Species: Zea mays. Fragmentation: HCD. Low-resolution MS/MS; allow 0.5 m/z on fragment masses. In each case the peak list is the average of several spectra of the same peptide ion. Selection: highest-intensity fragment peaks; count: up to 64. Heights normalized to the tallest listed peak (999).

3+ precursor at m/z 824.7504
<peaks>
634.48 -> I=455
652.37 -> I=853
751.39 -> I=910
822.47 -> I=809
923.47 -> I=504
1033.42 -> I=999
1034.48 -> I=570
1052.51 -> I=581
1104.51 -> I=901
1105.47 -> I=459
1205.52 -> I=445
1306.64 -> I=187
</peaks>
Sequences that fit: {"RPDVIAVATENTTAGFSEHLDTK": 0.90}
PTMs: none
Calculated mass: 2471.2292 Da
Peak assignments:
1033.42,y9
1104.51,y10
1205.52,y11
1306.64,y12
652.37,b6
751.39,b7
923.47,b9
634.48,b12 2+
822.47,b8 or b16 2+
1052.51,b10 or y20 2+
1034.48,y9 isotope
1105.47,y10 isotope